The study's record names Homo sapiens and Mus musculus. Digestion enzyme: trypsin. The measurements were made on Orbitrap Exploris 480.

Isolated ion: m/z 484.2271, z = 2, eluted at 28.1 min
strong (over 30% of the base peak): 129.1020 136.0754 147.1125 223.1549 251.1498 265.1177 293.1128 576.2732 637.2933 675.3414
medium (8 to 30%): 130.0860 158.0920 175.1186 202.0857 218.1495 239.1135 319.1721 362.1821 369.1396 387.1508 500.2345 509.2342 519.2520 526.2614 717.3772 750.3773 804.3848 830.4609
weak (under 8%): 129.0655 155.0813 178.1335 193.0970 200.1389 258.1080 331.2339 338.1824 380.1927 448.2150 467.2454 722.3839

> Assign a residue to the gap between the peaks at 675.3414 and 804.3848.
Gap: 129.0434 | Match: glutamate (E) | Residue mass: 129.0426

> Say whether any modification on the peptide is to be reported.
Modifications to report: none.

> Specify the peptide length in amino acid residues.
9 residues in total.

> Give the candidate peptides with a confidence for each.
#1 YEVGAESGR - 0.99

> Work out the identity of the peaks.
internal GA = 129.0655 | immonium Y = 136.0754 | y1-NH3 = 158.0920 | y1 = 175.1186 | internal GAE = 258.1080 | a2 = 265.1177 | b2 = 293.1128 | y3 = 319.1721 | y4 = 448.2150 | y5 = 519.2520 | y6 = 576.2732 | y7 = 675.3414 | y8 = 804.3848

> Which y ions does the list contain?
y1, y3, y4, y5, y6, y7 and y8.

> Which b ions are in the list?
b2.

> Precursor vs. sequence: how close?
The calculated value is m/z 484.2276, and the resulting error is -1.1 ppm.